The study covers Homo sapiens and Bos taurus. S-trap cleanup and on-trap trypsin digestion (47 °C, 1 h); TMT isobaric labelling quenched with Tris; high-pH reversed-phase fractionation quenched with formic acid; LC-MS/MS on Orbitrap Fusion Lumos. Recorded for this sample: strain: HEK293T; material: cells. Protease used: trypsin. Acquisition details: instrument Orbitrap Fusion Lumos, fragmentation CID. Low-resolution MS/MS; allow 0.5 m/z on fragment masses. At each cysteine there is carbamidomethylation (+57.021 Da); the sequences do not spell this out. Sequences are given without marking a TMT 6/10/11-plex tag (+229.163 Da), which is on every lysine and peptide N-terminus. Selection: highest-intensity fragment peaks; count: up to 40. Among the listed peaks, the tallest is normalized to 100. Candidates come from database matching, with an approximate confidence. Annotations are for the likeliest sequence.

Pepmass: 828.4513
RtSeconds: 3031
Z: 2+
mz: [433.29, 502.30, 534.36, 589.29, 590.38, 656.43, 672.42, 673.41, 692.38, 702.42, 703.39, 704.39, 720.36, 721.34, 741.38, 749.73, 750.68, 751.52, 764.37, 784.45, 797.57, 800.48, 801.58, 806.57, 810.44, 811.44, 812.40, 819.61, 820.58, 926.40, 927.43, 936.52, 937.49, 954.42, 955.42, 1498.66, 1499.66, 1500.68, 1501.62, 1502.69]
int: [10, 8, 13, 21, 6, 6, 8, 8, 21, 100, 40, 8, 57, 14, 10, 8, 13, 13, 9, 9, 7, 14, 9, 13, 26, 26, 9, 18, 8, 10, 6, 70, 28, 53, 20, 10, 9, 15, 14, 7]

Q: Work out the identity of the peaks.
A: 433.29 = y2 +GK | 534.36 = y3 +T | 702.42 = y5 +PA | 936.52 = y7 +PH | 502.30 = b3 +TGN | 589.29 = b4 +S | 720.36 = b5 +M | 954.42 = b7 +PH | 692.38 = a5 | 819.61 = p-H2O++ | 590.38 = b4 isotope | 703.39 = y5 isotope | 721.34 = b5 isotope | 937.49 = y7 isotope | 955.42 = b7 isotope

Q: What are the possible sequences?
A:
- TGNSMPHPATGK | almost certain